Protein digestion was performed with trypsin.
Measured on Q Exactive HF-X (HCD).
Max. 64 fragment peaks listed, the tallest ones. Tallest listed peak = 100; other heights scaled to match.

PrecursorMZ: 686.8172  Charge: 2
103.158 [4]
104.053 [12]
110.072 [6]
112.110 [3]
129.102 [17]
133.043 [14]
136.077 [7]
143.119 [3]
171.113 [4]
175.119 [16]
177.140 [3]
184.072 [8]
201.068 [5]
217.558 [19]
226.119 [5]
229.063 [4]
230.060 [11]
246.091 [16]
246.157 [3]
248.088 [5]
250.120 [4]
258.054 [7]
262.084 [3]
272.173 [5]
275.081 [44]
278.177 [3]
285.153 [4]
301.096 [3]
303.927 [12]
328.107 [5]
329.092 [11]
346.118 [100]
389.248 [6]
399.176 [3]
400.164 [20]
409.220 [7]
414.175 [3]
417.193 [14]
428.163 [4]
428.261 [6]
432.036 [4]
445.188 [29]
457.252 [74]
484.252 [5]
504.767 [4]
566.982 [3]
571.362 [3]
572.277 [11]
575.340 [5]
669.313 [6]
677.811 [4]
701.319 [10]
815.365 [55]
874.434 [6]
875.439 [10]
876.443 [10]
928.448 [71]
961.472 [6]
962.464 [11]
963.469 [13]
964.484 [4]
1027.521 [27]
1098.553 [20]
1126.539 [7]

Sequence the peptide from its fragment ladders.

Precursor at m/z 686.8172 and 2+, hence neutral mass 1371.620 Da.

y ladder from the C-terminus, baseline water + proton = 19.018:
y1 175.119: +156.101 = R
y2 246.157: +71.038 = A
y4 457.252: +211.095 = a gap that fits N + P (order open)
y5 572.277: +115.025 = D
y6 701.319: +129.042 = E
y7 815.365: +114.046 = N
y8 928.448: +113.083 = L/I
y9 1027.521: +99.073 = V
y10 1098.553: +71.032 = A
Last y ion to whole peptide (MH+): 274.07 = a gap that fits C(+57.02) + N (order open)

b ladder from the N-terminus, baseline proton = 1.007:
b2 275.081: +274.074 = a gap that fits C(+57.02) + N (order open)
b3 346.118: +71.037 = A
b4 445.188: +99.070 = V

These singly charged ions give only part of the sequence: [gap 274.074]AVLNED[gap 211.095]AR. I and L are not distinguished.

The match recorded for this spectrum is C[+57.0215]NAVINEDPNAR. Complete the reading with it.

274.074 = C[+57.0215]N (calculated 274.074)
211.095 = PN (calculated 211.096)
Whole peptide: calculated 1371.620 Da, measured 1371.620.

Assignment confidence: firm, 99%
Explained peaks:
133.043  a_1
143.119  internal-AV-CO
171.113  internal-AV
175.119  y_1
246.157  y_2
258.054  b_2-NH3
275.081  b_2
285.153  internal-NAV
328.107  b_3-H2O
329.092  b_3-NH3
346.118  b_3
399.176  y_7-H2O++
417.193  a_4
428.163  b_4-NH3
445.188  b_4
457.252  y_4
572.277  y_5
677.811  precursor-H2O++
701.319  y_6
815.365  y_7
928.448  y_8
1027.521  y_9
1098.553  y_10